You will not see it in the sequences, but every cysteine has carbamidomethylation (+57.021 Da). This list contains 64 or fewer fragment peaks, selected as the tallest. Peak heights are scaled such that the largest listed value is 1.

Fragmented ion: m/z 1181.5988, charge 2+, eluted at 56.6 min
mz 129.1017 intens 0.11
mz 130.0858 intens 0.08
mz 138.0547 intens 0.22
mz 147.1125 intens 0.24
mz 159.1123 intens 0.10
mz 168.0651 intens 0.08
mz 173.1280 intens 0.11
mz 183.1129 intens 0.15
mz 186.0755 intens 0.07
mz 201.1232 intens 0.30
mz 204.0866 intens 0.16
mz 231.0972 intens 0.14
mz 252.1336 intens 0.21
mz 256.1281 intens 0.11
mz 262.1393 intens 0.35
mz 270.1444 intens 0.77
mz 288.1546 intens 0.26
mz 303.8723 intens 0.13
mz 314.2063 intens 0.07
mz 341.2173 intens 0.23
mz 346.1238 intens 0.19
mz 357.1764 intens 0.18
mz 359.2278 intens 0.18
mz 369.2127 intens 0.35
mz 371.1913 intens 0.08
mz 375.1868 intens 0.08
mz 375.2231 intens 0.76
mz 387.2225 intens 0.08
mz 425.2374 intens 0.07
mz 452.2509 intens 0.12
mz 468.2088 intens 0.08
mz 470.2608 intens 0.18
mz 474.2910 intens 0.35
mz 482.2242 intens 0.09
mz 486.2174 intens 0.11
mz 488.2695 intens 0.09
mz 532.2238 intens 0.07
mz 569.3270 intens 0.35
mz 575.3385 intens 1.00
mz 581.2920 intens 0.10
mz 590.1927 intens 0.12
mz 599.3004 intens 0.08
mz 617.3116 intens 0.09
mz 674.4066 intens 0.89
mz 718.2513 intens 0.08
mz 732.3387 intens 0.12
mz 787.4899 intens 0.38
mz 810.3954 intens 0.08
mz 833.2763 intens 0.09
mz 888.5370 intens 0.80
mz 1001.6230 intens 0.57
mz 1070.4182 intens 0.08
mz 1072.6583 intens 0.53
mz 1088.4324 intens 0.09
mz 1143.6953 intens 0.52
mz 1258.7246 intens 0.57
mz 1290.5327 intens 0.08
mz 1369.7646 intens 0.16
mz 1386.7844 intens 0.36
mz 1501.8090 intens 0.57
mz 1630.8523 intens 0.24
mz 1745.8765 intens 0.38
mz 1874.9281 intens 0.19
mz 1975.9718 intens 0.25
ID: LSSVTEDEDQDAALTIVTVLDK
Reliability: 0.99
Chemical formula: C100H168N24O41 | Theoretical neutral mass: 2361.1799 Da | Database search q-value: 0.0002 | From protein: Caveolae-associated protein 4 (CAVIN4, Q5BKX8) | Taxon: Homo sapiens | Stretches of unproven order: L1-S2
Interpreted peaks:
147.1125,y1
262.1393,y2
375.2231,y3
474.2910,y4
575.3385,y5
674.4066,y6
787.4899,y7
888.5370,y8
1001.6230,y9
1072.6583,y10
1143.6953,y11
1258.7246,y12
1386.7844,y13
1501.8090,y14
1630.8523,y15
1745.8765,y16
1874.9281,y17
1975.9718,y18
201.1232,b2
288.1546,b3
387.2225,b4
488.2695,b5
617.3116,b6
732.3387,b7
1290.5327,b12
129.1017,y1-18
130.0858,y1-17
1369.7646,y13-17
183.1129,b2-18
270.1444,b3-18
369.2127,b4-18
470.2608,b5-18
599.3004,b6-18
173.1280,a2
359.2278,a4
231.0972,int TE
314.2063,int TIV
346.1238,int TED
371.1913,int DAAL
375.1868,int SSVT

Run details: Origin (species): Homo sapiens. Conditions of this sample: material: right atrium biopsy; clinical group: mitral valve regurgitation; fraction: 3. The peptides result from digestion with trypsin. For these measurements the instrument was Q Exactive and fragmentation was done by HCD.